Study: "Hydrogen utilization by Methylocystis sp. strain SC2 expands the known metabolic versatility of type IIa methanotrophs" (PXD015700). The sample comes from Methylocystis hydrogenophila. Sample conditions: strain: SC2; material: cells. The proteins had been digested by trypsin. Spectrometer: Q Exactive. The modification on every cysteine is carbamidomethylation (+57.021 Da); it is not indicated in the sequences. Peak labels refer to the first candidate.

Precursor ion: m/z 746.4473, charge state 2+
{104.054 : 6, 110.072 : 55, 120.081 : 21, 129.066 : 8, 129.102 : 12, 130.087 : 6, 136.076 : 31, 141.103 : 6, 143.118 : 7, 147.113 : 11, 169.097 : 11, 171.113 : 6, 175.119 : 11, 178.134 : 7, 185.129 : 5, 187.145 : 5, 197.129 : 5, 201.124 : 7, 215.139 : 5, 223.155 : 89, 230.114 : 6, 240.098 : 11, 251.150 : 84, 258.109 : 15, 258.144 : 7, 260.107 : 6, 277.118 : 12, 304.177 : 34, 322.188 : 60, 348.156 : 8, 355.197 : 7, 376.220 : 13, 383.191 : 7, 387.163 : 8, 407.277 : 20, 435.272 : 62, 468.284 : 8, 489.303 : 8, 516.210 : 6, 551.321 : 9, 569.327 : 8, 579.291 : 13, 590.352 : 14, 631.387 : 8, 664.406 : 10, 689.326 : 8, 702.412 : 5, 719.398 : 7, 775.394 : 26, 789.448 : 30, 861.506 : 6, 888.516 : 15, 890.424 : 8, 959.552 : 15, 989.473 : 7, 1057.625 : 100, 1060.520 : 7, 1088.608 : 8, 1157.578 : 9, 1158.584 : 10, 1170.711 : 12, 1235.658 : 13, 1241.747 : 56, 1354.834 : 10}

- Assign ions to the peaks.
  147.113 (y1+ +K) | 376.220 (y3+ +TQ) | 489.303 (y4+ +I) | 590.352 (y5+ +T) | 861.506 (y8+ +SAI) | 1057.625 (y10+ +PV) | 1170.711 (y11+ +I) | 1241.747 (y12+ +A) | 1354.834 (y13+ +I) | 251.150 (b2+ +HI) | 322.188 (b3+ +A) | 435.272 (b4+ +I) | 631.387 (b6+ +PV) | 129.102 (y1-H2O+) | 130.087 (y1-NH3+) | 258.144 (y2-NH3+) | 304.177 (b3-H2O+) | 223.155 (a2+) | 407.277 (a4+) | 185.129 (int IA) | 187.145 (int IT-CO) | 197.129 (int PV) | 215.139 (int IT) | 230.114 (int TQ) | 355.197 (int PVSA) | 468.284 (int PVSAI) | 569.327 (int PVSAIT) | 110.072 (Imm-H)

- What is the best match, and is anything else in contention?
  HIAIPVSAITITQK
Confidence: almost certain, 99%
Other candidates: none close